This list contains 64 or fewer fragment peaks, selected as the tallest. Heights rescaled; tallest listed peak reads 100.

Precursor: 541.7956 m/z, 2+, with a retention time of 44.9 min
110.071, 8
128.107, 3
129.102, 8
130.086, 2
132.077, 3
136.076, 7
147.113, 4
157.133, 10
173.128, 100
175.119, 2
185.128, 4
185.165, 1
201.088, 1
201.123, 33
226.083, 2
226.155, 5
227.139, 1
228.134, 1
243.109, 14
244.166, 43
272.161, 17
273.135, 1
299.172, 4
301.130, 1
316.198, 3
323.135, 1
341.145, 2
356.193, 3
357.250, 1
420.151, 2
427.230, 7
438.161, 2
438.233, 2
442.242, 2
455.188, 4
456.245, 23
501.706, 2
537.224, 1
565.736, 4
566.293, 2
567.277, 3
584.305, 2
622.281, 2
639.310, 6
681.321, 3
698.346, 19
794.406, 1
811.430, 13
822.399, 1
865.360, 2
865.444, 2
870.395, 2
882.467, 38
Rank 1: SIAINQPDPK
ID confidence: 99%
Other candidates: none found
Elemental formula: C47H79N13O16 | Calculated mass: 1081.5768 Da | Explained intensity: 86% | Backbone bonds with an ion: 7 of 9 | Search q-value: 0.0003 | Precursor neutral mass: 1081.577 Da | Order not fixed by the main ion series: S1-I2, P7-D8
Explained peaks:
mz,ion
173.128,a2
244.166,y2
882.467,y8
201.123,b2
456.245,y4
698.346,y6
272.161,b3
243.109,NQ internal
811.430,y7
157.133,IA-CO internal
129.102,y1-H2O
427.230,AINQ internal
226.155,y2-H2O
455.188,NQPD internal
185.128,IA internal
147.113,y1
299.172,AIN internal
567.277,y5-NH3
356.193,INQ internal
681.321,y6-NH3
566.293,y5-H2O
438.233,y4-H2O
341.145,QPD internal
865.444,y8-NH3
130.086,y1-NH3
584.305,y5
228.134,IN internal
794.406,y7-NH3
227.139,y2-NH3
822.399,b8-NH3

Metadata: Enzyme used for proteolysis: trypsin. Note that the data were acquired on Orbitrap Exploris 480 with HCD fragmentation.